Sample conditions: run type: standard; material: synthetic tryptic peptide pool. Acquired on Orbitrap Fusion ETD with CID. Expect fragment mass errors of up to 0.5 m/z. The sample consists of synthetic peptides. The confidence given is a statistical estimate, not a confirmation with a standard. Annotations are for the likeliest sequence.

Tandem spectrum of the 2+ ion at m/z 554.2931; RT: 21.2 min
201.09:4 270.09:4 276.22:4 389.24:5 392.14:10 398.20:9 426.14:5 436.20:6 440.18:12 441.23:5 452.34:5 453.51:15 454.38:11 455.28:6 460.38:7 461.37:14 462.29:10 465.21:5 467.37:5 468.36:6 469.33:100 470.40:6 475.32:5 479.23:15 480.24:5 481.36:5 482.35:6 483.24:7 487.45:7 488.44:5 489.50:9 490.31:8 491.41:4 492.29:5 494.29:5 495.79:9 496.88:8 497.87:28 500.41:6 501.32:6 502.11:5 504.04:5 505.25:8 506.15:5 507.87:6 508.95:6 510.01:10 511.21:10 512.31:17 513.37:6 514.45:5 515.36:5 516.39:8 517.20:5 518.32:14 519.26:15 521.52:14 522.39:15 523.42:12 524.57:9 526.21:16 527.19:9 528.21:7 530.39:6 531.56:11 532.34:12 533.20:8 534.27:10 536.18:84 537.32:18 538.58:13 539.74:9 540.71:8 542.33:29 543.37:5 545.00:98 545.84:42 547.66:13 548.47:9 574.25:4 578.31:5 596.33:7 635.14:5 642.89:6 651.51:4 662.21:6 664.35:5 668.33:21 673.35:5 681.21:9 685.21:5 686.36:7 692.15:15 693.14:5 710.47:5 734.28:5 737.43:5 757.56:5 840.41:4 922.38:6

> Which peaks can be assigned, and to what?
y4 (398.20) | y6 (512.31) | y8 (668.33) | y9++ (392.14) | y10 (840.41) | y11++ (469.33) | y12++ (497.87) | b5 (440.18) | b7 (596.33) | b9 (710.47) | b6-H2O (479.23) | b7-H2O (578.31) | parent-H2O++ (545.00) | b6-H2O isotope (480.24) | y6 isotope (513.37)

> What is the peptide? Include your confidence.
* LGPGDGVGGPPGK, near certain, 99%

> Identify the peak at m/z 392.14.
The ion y9++ gives the peak at m/z 392.14; it corresponds to the last 9 residues (DGVGGPPGK), charge 2+.

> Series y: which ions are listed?
y4, y6, y8, y9, y10, y11 and y12.

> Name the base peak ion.
Assignment for m/z 469.33: y11++, i.e. the last 11 residues (PGDGVGGPPGK), charge 2+.

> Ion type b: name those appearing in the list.
b5, b7 and b9.